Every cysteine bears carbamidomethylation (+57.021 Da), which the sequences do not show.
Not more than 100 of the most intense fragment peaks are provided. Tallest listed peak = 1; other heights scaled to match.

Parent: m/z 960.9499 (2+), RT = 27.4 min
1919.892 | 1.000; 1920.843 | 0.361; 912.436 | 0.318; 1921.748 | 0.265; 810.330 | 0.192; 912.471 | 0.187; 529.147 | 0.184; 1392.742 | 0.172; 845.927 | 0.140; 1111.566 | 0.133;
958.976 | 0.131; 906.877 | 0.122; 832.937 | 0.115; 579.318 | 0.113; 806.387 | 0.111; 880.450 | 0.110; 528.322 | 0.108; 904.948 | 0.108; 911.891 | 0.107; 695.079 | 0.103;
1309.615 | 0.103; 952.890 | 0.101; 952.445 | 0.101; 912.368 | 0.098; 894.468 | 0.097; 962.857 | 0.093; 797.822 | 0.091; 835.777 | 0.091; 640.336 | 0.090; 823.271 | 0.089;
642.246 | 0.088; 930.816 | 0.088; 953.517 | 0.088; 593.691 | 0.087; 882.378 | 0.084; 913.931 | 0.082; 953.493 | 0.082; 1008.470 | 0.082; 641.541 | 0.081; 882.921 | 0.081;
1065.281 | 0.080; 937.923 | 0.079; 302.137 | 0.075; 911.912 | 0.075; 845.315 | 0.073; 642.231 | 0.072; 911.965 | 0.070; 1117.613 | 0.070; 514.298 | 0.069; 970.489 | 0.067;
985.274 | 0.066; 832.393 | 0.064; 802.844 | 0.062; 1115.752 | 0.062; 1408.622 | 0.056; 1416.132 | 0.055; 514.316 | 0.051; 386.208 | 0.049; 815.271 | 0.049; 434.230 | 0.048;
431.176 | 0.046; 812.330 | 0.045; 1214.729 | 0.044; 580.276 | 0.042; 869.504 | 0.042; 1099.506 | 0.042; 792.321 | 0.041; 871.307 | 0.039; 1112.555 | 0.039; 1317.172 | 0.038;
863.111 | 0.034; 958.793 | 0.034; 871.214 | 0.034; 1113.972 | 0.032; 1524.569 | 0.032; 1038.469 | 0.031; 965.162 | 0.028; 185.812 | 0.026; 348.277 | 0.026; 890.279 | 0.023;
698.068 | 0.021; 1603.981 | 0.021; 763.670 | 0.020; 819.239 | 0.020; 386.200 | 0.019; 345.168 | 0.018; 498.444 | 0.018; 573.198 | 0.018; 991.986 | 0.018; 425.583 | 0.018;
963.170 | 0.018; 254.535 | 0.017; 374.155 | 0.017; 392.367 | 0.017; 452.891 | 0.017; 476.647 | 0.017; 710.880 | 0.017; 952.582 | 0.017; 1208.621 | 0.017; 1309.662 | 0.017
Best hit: SAVQKPPSTGSAPAIES[+79.9663]VD
Match probability: 99%
Modifications: phosphorylation on S17; Calculated monoisotopic mass: 1919.8878 Da; Mass error: -1.3 ppm; Matched intensity: 20%; Bonds covered: 8 of 18; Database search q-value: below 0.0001; From protein: Gamma-taxilin (TXLNG, Q9NUQ3); Protein positions: 510-528; Taxon: Homo sapiens
Peak labels: 302.14 -> y3-H3PO4, 386.20 -> b4, 431.18 -> y4-H3PO4, 514.30 -> b5, 529.15 -> y4, 640.34 -> b14++, 642.23 -> y5, 792.32 -> y7-H2O, 810.33 -> y7, 832.39 -> y16++, 832.94 -> y17-H3PO4++, 911.97 -> parent-H3PO4++, 952.45 -> parent-NH3++, 953.49 -> b10, 1111.57 -> b12, 1208.62 -> b13, 1309.62 -> y14-H3PO4, 1392.74 -> b15

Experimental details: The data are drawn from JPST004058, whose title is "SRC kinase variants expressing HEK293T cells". Origin (species): Homo sapiens. Sample details: strain: HEK293T; material: cell lysate; extract: TiO2 phosphopeptide enrichment. Enzyme: trypsin.